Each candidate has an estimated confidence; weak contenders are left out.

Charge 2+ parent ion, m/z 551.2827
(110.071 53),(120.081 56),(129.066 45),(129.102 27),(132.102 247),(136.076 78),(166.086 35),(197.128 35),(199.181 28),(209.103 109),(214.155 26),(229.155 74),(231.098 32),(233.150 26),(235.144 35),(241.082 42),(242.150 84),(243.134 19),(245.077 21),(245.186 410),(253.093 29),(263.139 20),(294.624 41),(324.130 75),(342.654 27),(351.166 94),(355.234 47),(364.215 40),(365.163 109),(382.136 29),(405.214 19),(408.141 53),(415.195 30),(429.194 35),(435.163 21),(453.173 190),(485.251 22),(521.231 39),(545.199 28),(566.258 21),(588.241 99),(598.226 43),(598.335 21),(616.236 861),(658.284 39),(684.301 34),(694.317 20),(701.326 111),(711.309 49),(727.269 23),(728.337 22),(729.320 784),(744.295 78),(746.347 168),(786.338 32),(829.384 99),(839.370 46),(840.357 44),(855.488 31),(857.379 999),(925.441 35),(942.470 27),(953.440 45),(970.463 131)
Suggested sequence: AHDEYLQLL (99%)
Modified residues: none; Elemental formula: C50H76N12O16; Calculated monoisotopic mass: 1100.5502 Da; Error: +0.6 ppm; Bonds covered: 7 of 8; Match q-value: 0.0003; From protein: Interferon-induced helicase C domain-containing protein 1 (IFIH1, Q9BYX4); Observed mass: 1100.551 Da
Identified fragments: 132.10 (y1) | 245.19 (y2) | 209.10 (b2) | 324.13 (b3) | 453.17 (b4) | 616.24 (b5) | 729.32 (b6) | 365.16 (b6++) | 857.38 (b7) | 429.19 (b7++) | 970.46 (b8) | 355.23 (y3-H2O) | 435.16 (b4-H2O) | 598.23 (b5-H2O) | 711.31 (b6-H2O) | 839.37 (b7-H2O) | 840.36 (b7-NH3) | 953.44 (b8-NH3) | 588.24 (a5) | 701.33 (a6) | 829.38 (a7) | 942.47 (a8) | 214.16 (internal LQ-CO) | 242.15 (internal LQ) | 245.08 (internal DE) | 253.09 (internal HD) | 382.14 (internal HDE) | 405.21 (internal YLQ) | 408.14 (internal DEY) | 545.20 (internal HDEY) | 110.07 (imm(H)) | 136.08 (imm(Y))

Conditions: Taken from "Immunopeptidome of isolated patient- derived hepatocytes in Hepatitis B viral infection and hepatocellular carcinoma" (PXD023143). Organism(s): Homo sapiens. The peptides were not produced by a protease digestion step. The peptide ions were fragmented by HCD; the mass spectrometer was Orbitrap Fusion Lumos.